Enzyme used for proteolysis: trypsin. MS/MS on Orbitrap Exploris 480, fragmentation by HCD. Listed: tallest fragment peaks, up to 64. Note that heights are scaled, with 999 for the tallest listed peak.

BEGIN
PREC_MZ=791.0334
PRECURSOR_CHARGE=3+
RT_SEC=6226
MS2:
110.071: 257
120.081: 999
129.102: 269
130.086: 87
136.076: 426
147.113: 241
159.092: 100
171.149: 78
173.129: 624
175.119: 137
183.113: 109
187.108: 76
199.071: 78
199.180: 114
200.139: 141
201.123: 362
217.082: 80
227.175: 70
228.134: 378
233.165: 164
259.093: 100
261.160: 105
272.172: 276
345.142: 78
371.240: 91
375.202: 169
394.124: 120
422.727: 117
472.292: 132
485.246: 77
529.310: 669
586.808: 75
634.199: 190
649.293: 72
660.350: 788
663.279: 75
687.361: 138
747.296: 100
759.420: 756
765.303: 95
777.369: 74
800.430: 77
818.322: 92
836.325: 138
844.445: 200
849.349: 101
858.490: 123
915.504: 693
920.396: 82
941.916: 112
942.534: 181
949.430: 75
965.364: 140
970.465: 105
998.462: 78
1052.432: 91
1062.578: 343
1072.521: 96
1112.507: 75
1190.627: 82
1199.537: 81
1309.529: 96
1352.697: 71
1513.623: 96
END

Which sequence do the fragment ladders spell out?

A neutral mass of 2370.078 Da follows from the precursor at m/z 791.0334 with charge 3+.

In the y series, reading runs from the C-terminus and begins at water plus a proton (19.018):
y1 175.119: +156.101 = R
y2 272.172: +97.053 = P
y3 371.240: +99.068 = V
y4 472.292: +101.052 = T
y5 529.310: +57.018 = G
y6 660.350: +131.040 = M
y7 759.420: +99.070 = V
y8 858.490: +99.070 = V
y9 915.504: +57.014 = G
y10 1062.578: +147.074 = F
y11 1190.627: +128.049 = Q
The whole peptide (MH+) lies 1180.46 above the last y ion, matching a gap, not read here

b-ion ladder, read starting at the N-terminus, from a single proton (1.007):
b2 259.093: +258.086 = a gap consistent with E + E
b ion 765.303: +506.210 = a gap, not read here
b ion 836.325: +71.022 = A
b ion 965.364: +129.039 = E

Between the cleavages of b 965.364 and y 1190.627, by the precursor mass: 216.10 = a gap, not read here

The steps fix <gap 258.086><gap 506.210>AE<gap 216.10>QFGVVMGTVPR, where a mass stands for residues that they leave open.

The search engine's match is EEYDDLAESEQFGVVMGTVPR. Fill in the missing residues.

EE accounts for the 258.086 gap (calc. 258.085).
YDDL accounts for the 506.210 gap (calc. 506.201).
SE accounts for the 216.10 gap (calc. 216.075).
Peptide mass: 2370.069 Da (calculated).

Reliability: confident
Annotated peaks: 175.119 = y1+ | 272.172 = y2+ | 371.240 = y3+ | 472.292 = y4+ | 529.310 = y5+ | 660.350 = y6+ | 759.420 = y7+ | 858.490 = y8+ | 915.504 = y9+ | 1062.578 = y10+ | 1190.627 = y11+ | 259.093 = b2+ | 765.303 = b6+ | 836.325 = b7+ | 965.364 = b8+ | 1309.529 = b11+ | 1513.623 = b13+ | 228.134 = y4-NH3++ | 586.808 = y11-H2O++ | 1112.507 = y20-H2O++ | 634.199 = b5-H2O+ | 747.296 = b6-H2O+ | 818.322 = b7-H2O+ | 173.129 = int(TV-CO) | 183.113 = int(TV-H2O) | 199.071 = int(ES-H2O) | 201.123 = int(TV) | 217.082 = int(ES) | 345.142 = int(SEQ) | 394.124 = int(YDD) | 120.081 = imm(F) | 136.076 = imm(Y)